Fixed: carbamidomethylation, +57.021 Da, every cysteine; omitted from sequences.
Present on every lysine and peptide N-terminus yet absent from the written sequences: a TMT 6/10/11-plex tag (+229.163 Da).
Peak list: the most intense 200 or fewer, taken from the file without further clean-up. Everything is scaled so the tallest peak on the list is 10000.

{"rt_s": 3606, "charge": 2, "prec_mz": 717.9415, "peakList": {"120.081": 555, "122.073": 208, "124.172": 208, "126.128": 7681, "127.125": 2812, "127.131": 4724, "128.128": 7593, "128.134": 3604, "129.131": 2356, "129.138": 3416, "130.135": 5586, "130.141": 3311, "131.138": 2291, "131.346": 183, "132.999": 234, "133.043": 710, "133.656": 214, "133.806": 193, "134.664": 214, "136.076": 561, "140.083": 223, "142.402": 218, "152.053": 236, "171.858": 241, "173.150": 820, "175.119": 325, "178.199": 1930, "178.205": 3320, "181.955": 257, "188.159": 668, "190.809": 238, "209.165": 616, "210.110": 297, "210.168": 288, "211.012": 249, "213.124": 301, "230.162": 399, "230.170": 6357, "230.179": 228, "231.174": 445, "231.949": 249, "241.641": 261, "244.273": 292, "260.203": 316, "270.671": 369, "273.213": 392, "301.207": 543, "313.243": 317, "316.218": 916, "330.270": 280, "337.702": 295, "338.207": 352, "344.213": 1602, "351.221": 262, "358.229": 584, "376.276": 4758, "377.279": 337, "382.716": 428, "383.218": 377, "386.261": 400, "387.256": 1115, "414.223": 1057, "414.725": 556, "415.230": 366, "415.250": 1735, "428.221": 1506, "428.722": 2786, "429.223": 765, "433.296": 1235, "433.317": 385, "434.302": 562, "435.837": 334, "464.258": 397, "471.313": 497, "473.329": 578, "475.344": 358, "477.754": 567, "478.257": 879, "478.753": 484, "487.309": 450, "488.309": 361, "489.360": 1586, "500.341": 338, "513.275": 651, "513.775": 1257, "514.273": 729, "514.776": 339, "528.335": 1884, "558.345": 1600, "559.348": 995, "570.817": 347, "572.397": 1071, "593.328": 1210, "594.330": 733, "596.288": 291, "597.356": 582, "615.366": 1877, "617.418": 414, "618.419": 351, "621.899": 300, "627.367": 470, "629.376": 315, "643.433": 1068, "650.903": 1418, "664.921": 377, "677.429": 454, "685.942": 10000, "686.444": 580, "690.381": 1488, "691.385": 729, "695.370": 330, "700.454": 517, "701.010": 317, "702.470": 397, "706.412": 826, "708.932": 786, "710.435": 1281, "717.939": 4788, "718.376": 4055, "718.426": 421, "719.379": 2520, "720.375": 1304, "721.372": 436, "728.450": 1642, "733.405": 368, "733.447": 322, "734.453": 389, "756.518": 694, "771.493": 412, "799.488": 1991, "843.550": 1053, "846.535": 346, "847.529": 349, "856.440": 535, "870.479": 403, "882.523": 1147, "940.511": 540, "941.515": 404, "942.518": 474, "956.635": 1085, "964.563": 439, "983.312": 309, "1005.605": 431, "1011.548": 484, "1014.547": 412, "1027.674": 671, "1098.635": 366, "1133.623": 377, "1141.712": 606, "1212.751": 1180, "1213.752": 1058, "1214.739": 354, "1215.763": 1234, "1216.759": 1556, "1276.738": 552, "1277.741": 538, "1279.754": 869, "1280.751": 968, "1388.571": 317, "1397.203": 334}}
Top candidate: NALSLAM(ox)LK
Reliability: 99%
PTMs: oxidation on M7
Precursor mass error: +0.2 ppm
Matched intensity: 56%
Bonds covered: 8 of 8
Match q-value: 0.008
Protein match: Enoyl-CoA hydratase domain-containing protein 3, mitochondrial (Echdc3, Q9D7J9)
Location: 68-76
Species: Mus musculus
Observed mass: 1433.868 Da
Peak annotations:
reporter	126.128
reporter	127.125
reporter	127.131
reporter	128.128
reporter	128.134
reporter	129.131
reporter	129.138
reporter	130.135
reporter	130.141
reporter	131.138
intact tag	230.170
intact tag isotope	231.174
a1	316.218
b1	344.213
y1	376.276
y1 isotope	377.279
a2	387.256
b2	415.250
y2	489.360
a3	500.341
b3	528.335
y3-CH4SO	572.397
b4-H2O	597.356
b4	615.366
y4-CH4SO	643.433
prec-CH4SO^2+	685.942
prec-CH4SO^2+ isotope	686.444
a5	700.454
prec-H2O^2+	708.932
b5-H2O	710.435
prec^2+	717.939
b5	728.450
y5-CH4SO	756.518
a6	771.493
b6	799.488
y6-CH4SO	843.550
b7-CH4SO	882.523
y7-CH4SO	956.635
y8-CH4SO	1027.674

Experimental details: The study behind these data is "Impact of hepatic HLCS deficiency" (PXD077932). The sample was prepared from Mus musculus. Digestion: trypsin. The measurements used Orbitrap Fusion Lumos as the mass spectrometer and HCD for fragmentation.